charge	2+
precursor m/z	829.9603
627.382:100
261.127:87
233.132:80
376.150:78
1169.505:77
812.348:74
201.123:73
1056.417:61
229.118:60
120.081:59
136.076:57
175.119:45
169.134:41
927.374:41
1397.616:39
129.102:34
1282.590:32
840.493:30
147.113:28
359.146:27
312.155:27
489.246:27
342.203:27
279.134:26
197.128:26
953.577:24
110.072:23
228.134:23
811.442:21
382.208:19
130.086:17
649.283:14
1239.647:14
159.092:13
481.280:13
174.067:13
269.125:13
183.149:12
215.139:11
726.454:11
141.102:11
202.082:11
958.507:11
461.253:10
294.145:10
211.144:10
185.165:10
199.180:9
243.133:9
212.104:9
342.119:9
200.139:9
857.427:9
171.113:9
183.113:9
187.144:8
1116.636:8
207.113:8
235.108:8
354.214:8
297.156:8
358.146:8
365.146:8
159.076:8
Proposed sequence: DIINSYINVPNGLVK
Confidence in the match: almost certain, 99%
Could also be: n/a
Mods: none | Molecular formula: C75H123N19O23 | Bond coverage: 8 of 14 | Precursor neutral mass: 1657.906 Da | Order taken from the database: D1-I2, N4-S5, P10-V14
Labelled peaks: 147.113: y_1, 627.382: y_6, 726.454: y_7, 840.493: y_8, 953.577: y_9, 1116.636: y_10, 229.118: b_2, 342.203: b_3, 129.102: y_1-18, 130.086: y_1-17, 201.123: a_2, 269.125: internal PNG, 365.146: internal NSY, 382.208: internal PNGL, 481.280: internal PNGLV, 136.076: immonium Y

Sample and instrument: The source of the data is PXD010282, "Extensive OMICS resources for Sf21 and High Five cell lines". Organisms in this study: Spodoptera frugiperda and Trichoplusia ni. Conditions of this sample: strain: Sf21; material: cells; extract: tryptic peptides, high pH reversed-phase prefractionated; method: MaxQuant Andromeda peak list, HCD FTMS. The sample was digested using trypsin. Note that fragments of known charge are reported as if singly charged.